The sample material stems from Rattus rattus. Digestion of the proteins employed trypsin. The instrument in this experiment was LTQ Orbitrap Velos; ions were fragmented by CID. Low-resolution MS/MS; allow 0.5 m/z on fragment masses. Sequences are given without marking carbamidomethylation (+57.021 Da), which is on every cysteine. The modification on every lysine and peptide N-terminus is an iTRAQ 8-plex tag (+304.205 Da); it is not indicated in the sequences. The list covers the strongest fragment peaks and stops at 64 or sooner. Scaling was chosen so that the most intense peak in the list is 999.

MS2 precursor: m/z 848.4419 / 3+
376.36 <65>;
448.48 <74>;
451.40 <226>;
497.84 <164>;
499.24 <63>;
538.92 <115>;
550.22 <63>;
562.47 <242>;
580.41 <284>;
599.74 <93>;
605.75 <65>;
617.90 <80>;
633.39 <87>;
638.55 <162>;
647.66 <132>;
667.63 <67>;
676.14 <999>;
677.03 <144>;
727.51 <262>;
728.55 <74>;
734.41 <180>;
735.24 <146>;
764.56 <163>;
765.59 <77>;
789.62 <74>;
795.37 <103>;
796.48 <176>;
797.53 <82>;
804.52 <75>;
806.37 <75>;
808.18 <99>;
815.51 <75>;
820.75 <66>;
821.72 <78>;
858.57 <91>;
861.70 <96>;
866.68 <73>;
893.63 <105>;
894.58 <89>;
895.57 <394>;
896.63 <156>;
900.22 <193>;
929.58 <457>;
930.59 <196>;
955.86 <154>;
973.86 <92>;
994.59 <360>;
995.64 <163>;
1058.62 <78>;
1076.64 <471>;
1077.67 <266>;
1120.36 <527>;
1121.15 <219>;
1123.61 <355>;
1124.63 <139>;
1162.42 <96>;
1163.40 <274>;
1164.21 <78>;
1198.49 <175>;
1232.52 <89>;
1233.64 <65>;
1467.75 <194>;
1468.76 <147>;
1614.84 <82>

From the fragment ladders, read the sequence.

The precursor has m/z 848.4419 and charge 3+, which gives a neutral mass of 2542.304 Da.

y series, reading in from the C-terminus, initial value water plus a proton (19.018):
y1 451.40: +432.38 = K(+304.21)
y2 580.41: +129.01 = E
y3 727.51: +147.10 = possibly F, or M(+15.99)
y5 929.58: +202.07 = a gap consistent with A + M, or D + S, or T + T
y6 1076.64: +147.06 = F
Difference between MH+ and the last y ion: 1466.67 = a gap, not read here

b ladder (N-terminus first), start = proton (1.007):
b1 376.36: +375.35 = A with the terminal +304.21
b ion 633.39: +257.03 = a gap consistent with A + W, or C(+57.02) + P, or E + Q, or R + T
b ion 796.48: +163.09 = Y
b ion 895.57: +99.09 = V
b ion 994.59: +99.02 = V
b ion 1123.61: +129.02 = E
b ion 1467.75: +344.14 = a gap, not read here
b ion 1614.84: +147.09 = F

Reading, N- to C-terminus: A<257.03>YVVE<344.14>F<202.07><147.10>EK (unresolved stretches are given as masses).

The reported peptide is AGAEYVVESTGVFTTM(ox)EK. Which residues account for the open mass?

GAE accounts for the 257.03 gap (calc. 257.101).
STGV accounts for the 344.14 gap (calc. 344.170).
TT accounts for the 202.07 gap (calc. 202.095).
M(ox) accounts for the 147.10 gap (calc. 147.035).
The peptide's calculated mass is 2542.309 Da.

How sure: high
Ions assigned:
| m/z | ion |
|---|---|
| 451.40 | y1 +K |
| 580.41 | y2 +E |
| 727.51 | y3 +M(ox) |
| 929.58 | y5 +TT |
| 1076.64 | y6 +F |
| 538.92 | y6++ |
| 667.63 | y9++ +TGV |
| 376.36 | b1 +A |
| 633.39 | b4 +GAE |
| 796.48 | b5 +Y |
| 895.57 | b6 +V |
| 448.48 | b6++ |
| 994.59 | b7 +V |
| 497.84 | b7++ |
| 1123.61 | b8 +E |
| 605.75 | b9++ +S |
| 1467.75 | b12 +TGV |
| 734.41 | b12++ |
| 1614.84 | b13 +F |
| 808.18 | b13++ |
| 858.57 | b14++ +T |
| 1058.62 | y6-H2O |
| 647.66 | b10-H2O++ |
| 676.14 | b11-H2O++ |
| 900.22 | b15-H2O++ |
| 562.47 | y2-H2O or b8++ |
| 728.55 | y3 M+1 |
| 797.53 | b5 M+1 |
| 896.63 | b6 M+1 |
| 930.59 | y5 M+1 |
| 995.64 | b7 M+1 |
| 1077.67 | y6 M+1 |
| 1124.63 | b8 M+1 |
| 1468.76 | b12 M+1 |